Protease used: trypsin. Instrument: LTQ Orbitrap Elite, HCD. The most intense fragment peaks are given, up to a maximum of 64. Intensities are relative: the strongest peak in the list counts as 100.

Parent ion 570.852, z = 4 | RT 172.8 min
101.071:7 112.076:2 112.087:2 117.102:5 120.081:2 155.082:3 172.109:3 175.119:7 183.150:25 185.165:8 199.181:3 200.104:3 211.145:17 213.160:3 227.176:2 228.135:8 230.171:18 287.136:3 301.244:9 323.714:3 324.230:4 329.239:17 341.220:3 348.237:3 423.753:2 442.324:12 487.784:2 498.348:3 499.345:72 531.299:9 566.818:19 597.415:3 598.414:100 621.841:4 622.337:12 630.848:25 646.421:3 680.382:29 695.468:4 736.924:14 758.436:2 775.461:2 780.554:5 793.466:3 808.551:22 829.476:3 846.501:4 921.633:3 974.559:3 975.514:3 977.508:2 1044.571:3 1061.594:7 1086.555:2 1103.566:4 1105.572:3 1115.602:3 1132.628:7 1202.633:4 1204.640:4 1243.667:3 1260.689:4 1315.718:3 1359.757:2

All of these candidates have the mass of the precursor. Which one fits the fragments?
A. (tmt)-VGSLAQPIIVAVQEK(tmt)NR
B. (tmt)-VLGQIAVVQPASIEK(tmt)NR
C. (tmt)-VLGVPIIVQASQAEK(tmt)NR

Pick C, (tmt)-VLGVPIIVQASQAEK(tmt)NR. Ion matches (b and y): 5 for A, 7 for B and 25 for C.

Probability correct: 99%
Marked peaks: 101.071 = Q immonium, 112.087 = R-17 immonium, 172.109 = int(QA-28), 175.119 = y1, 183.150 = int(PI-28), 185.165 = int(IV-28), 199.181 = int(II-28), 200.104 = int(QA), 211.145 = int(PI), 213.160 = int(IV), 227.176 = int(II), 228.135 = int(VQ), 230.171 = tag ion, 287.136 = int(QAS), 301.244 = a1, 323.714 = y3^2+, 324.230 = int(PII), 329.239 = b1, 341.220 = int(IVQ), 423.753 = y5^2+, 442.324 = b2, 487.784 = y6^2+, 499.345 = b3, 531.299 = y7^2+, 566.818 = y8^2+, 598.414 = b4, 621.841 = y9-18^2+, 622.337 = y9-17^2+, 630.848 = y9^2+, 646.421 = y3, 680.382 = y10^2+, 695.468 = b5, 736.924 = y11^2+, 758.436 = y4-17, 775.461 = y4, 780.554 = a6, 793.466 = y12^2+, 808.551 = b6, 829.476 = y5-17, 846.501 = y5, 921.633 = b7, 974.559 = y6, 1044.571 = y7-17, 1061.594 = y7, 1115.602 = y8-17, 1132.628 = y8, 1243.667 = y9-17, 1260.689 = y9, 1359.757 = y10